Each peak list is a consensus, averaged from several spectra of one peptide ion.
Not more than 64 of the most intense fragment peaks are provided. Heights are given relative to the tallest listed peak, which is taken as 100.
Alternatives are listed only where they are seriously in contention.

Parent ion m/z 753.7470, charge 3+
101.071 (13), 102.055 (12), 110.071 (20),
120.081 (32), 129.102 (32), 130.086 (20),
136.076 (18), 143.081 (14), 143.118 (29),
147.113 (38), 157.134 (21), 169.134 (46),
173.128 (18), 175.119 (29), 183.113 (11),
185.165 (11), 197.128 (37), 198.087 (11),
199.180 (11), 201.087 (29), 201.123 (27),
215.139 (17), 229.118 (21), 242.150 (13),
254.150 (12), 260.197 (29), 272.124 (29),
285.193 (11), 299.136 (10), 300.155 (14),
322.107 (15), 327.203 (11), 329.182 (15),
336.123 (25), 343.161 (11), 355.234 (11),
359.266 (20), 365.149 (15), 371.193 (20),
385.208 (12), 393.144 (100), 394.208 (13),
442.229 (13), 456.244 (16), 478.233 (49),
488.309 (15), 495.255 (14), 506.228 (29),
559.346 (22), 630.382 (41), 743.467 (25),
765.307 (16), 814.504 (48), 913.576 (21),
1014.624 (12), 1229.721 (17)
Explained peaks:
* 147.113 = y1
* 260.197 = y2
* 359.266 = y3
* 488.309 = y4
* 559.346 = y5
* 630.382 = y6
* 743.467 = y7
* 814.504 = y8
* 913.576 = y9
* 1014.624 = y10
* 1229.721 = y12
* 336.123 = b3
* 393.144 = b4
* 506.228 = b5
* 129.102 = y1-18
* 130.086 = y1-17
* 365.149 = a4
* 478.233 = a5
* 272.124 = int(AAE)
* 300.155 = int(AEV)
* 322.107 = int(C(+47.98)IG)
* 327.203 = int(AIAA)
* 329.182 = int(ITN)
* 355.234 = int(VAIA)
* 371.193 = int(AAEV)
* 385.208 = int(IAAE)
* 102.055 = imm E
Putative peptide: AC(+47.98)IGIITNPVNTTVAIAAEVLK 99%
Modifications: trioxidation on C2
Formula: C98H171N25O33S
Theoretical neutral mass: 2258.2192 Da
Matched intensity: 56%
Bonds covered: 14 of 21
Protein match: Malate dehydrogenase (mdh, P61889)
Location: 112-133
Protein's organism: Escherichia coli
Order not shown by the fragments: A1-I3, I6-V10, N11-T12

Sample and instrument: Source species: Escherichia coli. Fragmentation was done with HCD.